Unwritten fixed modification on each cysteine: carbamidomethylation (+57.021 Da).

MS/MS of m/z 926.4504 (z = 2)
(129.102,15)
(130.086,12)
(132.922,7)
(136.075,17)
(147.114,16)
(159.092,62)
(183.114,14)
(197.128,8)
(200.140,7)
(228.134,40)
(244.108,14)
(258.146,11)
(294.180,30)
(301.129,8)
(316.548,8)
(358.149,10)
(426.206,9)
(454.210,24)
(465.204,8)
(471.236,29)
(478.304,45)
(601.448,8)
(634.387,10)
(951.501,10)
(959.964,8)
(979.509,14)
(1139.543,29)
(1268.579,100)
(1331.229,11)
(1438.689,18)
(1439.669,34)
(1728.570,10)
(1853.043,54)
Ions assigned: 147.114 (y1); 294.180 (y2); 478.304 (y4); 634.387 (y6); 979.509 (y9); 1139.543 (y10); 1268.579 (y11); 1438.689 (y13); 228.134 (b2); 471.236 (b4); 129.102 (y1-H2O); 130.086 (y1-NH3); 454.210 (b4-NH3); 200.140 (a2); 244.108 (internal WG); 301.129 (internal NW); 358.149 (internal NWG); 159.092 (immonium W)
Best candidate: INWGIECSEEGVAIFK
Chance of being right: 99%
Alternative assignments: n/a
Mods: only the fixed ones
Chemical formula: C83H126N20O26S
Bonds covered: 10 of 15
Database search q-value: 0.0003
Protein match: Uncharacterized protein (SAMN05444388_102259, A0A1M5IUR0)
Protein's organism: Flavobacterium johnsoniae

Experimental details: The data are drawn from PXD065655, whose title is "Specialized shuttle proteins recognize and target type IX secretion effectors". Species: Flavobacterium johnsoniae. The sample: strain: CJ1827 (streptomycin-resistant derivative of ATCC 17061); material: cell lysate; medium: Casitone Yeast Extract (CYE); extract: anti-GFP co-immunoprecipitation after DSSO cross-linking. Protein cleavage by trypsin. The instrument in this experiment was Q Exactive Plus. Where isotope peaks gave a fragment's charge, it was converted to its singly charged m/z.